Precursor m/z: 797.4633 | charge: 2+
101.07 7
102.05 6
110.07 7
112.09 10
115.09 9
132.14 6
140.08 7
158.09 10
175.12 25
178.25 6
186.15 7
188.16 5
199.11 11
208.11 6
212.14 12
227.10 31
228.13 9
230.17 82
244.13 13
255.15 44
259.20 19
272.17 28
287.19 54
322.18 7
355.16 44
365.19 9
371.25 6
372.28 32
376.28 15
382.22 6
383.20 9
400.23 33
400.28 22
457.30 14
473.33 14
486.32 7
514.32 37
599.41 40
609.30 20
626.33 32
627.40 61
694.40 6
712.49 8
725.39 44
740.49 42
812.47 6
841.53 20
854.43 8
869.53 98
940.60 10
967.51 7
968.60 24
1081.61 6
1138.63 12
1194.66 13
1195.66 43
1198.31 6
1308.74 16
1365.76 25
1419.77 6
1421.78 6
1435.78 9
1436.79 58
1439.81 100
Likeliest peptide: [+229.1629]-GLGGLLEVPEQPR
Confidence: 0.99
Runners-up: none in contention
PTMs: a TMT 6/10/11-plex tag on the N-terminus
Elemental formula: C68[13C]4H121N18[15N]O21
Monoisotopic mass: 1592.9089 Da
Share of listed intensity explained: 68%
Bonds covered: 11 of 12
From protein: WD repeat-containing protein 81 (WDR81, Q562E7)
Location: 744-756
Measured neutral mass: 1592.912 Da
Order not fixed by the main ion series: P9-E10
Peak assignments: 869.53 b7, 230.17 tag ion, 627.40 b5, 287.19 b1, 255.15 y2-NH3, 355.16 int PEQ, 725.39 y6, 740.49 b6, 599.41 a5, 514.32 b4, 400.23 y3, 626.33 y5, 372.28 a2, 227.10 int PE, 272.17 y2, 175.12 y1, 968.60 b8, 400.28 b2, 841.53 a7, 609.30 y5-NH3, 259.20 a1, 457.30 b3, 199.11 int PE-CO, 158.09 y1-NH3, 940.60 a8, 112.09 imm. R-NH3, 383.20 y3-NH3, 228.13 int LGG, 854.43 y7, 712.49 a6, 967.51 y8, 486.32 a4, 101.07 imm. Q, 382.22 y3-H2O, 102.05 imm. E

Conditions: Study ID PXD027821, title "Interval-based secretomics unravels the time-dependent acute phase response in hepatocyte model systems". Sample organism: Homo sapiens. Secretomes dried, processed by SP3, digested with trypsin/LysC, TMT-labelled, pooled, high-pH reversed-phase fractionated into 8 fractions; nanoLC C18 50 cm, DDA on Q Exactive Plus or Orbitrap Fusion Lumos. The sample: material: secretome (cell culture supernatant). Peptides were generated by digestion with trypsin.